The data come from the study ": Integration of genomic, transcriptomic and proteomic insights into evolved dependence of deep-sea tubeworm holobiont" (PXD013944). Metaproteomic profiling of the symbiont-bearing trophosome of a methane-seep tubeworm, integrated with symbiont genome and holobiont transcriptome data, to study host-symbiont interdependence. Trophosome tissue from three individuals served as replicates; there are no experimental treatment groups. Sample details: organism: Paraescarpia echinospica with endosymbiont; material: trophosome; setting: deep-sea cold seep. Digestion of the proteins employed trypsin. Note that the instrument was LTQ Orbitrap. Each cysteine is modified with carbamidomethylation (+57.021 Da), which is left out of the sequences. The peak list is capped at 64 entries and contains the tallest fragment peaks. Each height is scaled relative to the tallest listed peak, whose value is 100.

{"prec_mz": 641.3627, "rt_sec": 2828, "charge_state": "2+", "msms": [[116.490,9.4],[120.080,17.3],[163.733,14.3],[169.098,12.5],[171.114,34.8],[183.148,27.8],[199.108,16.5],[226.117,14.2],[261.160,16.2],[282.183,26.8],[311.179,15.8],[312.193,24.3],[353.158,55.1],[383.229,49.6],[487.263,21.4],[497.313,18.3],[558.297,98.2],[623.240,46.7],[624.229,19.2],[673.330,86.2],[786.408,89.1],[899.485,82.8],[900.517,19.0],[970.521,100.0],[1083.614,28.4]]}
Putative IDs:
1. TPIALIDAPASGR (confident, 99%)
Modifications: none
Monoisotopic mass: 1280.7089 Da
Share of listed intensity explained: 71%
Cleavages seen: 7 of 12
Neutral mass: 1280.711 Da
Order taken from the database: T1-P2, P9-R13
Annotation:
m/z 487.263: y5+
m/z 558.297: y6+
m/z 673.330: y7+
m/z 786.408: y8+
m/z 899.485: y9+
m/z 970.521: y10+
m/z 1083.614: y11+
m/z 199.108: b2+
m/z 312.193: b3+
m/z 383.229: b4+
m/z 171.114: a2+
m/z 169.098: AP internal
m/z 282.183: PIA internal